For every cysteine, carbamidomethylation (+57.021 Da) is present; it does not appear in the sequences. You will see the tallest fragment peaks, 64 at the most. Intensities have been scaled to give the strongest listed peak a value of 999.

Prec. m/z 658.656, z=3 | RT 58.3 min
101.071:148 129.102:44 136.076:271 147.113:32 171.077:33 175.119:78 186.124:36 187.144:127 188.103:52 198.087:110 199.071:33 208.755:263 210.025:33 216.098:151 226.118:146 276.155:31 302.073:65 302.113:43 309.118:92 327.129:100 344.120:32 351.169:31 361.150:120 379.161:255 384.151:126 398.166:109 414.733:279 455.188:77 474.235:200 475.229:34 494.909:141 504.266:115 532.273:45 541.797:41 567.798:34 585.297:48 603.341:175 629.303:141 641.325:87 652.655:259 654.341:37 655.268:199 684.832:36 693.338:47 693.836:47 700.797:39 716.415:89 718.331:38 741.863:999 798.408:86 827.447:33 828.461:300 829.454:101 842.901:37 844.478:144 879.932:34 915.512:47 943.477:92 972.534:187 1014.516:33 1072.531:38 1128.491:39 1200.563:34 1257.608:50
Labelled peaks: 175.119: y1 +R | 532.273: y4 +EVE | 828.461: y7 +PAK | 414.733: y7^2 | 943.477: y8 +D | 1014.516: y9 +A | 1257.608: y12 +GDA | 629.303: y12^2 | 693.338: y13^2 +Q | 741.863: y14^2 +P | 798.408: y15^2 +L | 879.932: y16^2 +Y | 216.098: b2 +QS | 379.161: b3 +Y | 684.832: y13-NH3^2 | 198.087: b2-H2O | 199.071: b2-NH3 | 361.150: b3-H2O | 474.235: b4-H2O | 1128.491: b11-H2O | 101.071: a1 | 188.103: a2 | 351.169: a3 | 652.655: prec-H2O^3 | 226.118: int PQ | 398.166: int PQGD | 654.341: int PAKEVE | 136.076: Imm-Y | 693.836: y13^2 13C
Sequence: QSYLPQGDAADPAKEVER, secure, 99%
Modifications: none
Elemental formula: C84H132N24O31
Calculated mass: 1972.9490 Da
Matched intensity: 60%
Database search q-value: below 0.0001
Order taken from the database: Q1-S2, G7-A9, P12-K14, E15-E17
Probable second peptide in the scan: ESQGAQIVDLEK, charge 2, m/z 658.84; its peaks: 147.113: y1 | 276.155: y2 | 504.266: y4 | 716.415: y6 | 844.478: y7 | 915.512: y8 | 972.534: y9

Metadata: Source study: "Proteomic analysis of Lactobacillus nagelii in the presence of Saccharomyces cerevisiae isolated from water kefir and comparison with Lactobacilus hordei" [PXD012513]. Experimental condition: organism: Liquorilactobacillus hordei; strain: TMW 1.1822; material: whole culture cells; treatment: none (single culture); time: 10 hour; medium: water kefir medium. The protein sample was treated with trypsin for digestion. Acquired on Q Exactive HF with HCD.